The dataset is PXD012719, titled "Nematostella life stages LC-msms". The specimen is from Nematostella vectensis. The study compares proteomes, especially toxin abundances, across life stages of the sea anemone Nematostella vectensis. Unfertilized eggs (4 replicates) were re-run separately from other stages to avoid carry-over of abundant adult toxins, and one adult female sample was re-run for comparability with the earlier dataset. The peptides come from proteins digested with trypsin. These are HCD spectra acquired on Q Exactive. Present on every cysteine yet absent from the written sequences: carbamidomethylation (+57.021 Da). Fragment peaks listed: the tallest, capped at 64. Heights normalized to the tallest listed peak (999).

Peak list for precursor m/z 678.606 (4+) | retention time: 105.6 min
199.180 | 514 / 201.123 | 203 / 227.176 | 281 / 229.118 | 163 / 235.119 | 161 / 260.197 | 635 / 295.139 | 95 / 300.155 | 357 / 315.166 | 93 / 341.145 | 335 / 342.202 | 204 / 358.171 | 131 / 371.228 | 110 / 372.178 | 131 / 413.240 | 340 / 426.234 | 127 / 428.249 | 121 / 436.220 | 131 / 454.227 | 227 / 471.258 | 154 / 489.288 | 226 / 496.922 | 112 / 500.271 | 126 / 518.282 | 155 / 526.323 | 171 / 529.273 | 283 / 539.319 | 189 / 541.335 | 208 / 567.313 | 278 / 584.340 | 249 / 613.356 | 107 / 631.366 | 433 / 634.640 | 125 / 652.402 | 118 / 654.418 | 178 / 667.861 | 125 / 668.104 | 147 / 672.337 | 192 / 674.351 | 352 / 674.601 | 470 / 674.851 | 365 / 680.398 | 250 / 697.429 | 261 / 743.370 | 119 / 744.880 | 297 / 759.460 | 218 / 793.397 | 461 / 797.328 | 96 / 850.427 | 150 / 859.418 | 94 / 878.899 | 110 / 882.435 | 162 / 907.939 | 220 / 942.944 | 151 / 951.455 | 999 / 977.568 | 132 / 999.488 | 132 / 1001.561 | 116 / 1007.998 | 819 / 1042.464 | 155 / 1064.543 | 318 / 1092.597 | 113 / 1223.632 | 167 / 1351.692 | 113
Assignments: y16(2+) = 951.455; y17(2+) = 1007.998; y2 = 260.197; internal LL-CO = 199.180; parent-NH3(4+) M+1 = 674.601; y13(2+) = 793.397; y5 = 631.366; parent-NH3(4+) M+2 = 674.851; internal ADL = 300.155; parent-NH3(4+) = 674.351; internal ADLL = 413.240; b3-NH3 = 341.145; y18(2+) = 1064.543; y13(3+) = 529.273; internal LL = 227.176; b5-NH3 = 567.313; b6 = 697.429; b6-NH3 = 680.398; b5 = 584.340; b4-NH3 = 454.227; y8(2+) = 489.288; y15(2+) = 907.939; y6 = 759.460; internal DLL = 342.202; internal IS = 201.123; y17(3+) = 672.337; y10 = 1223.632; internal DL = 229.118; internal PH = 235.119; y4 = 518.282; b4 = 471.258; y16-NH3(2+) = 942.944; y14(2+) = 850.427; y17-NH3(2+) = 999.488; y8 = 977.568; b3 = 358.171; internal LEE = 372.178; y4-H2O = 500.271; y16(3+) = 634.640; y9 = 1092.597; y11 = 1351.692; y3-H2O = 371.228; y5-H2O = 613.356; b15-NH3(2+) = 859.418
Top hit: (+43.01)-KADLLIISDNPHQMDAFKLEEIK
Confidence: tentative
Alternative assignments: K(+43.01)ADLLIISDNPHQMDAFKLEEIK - speculative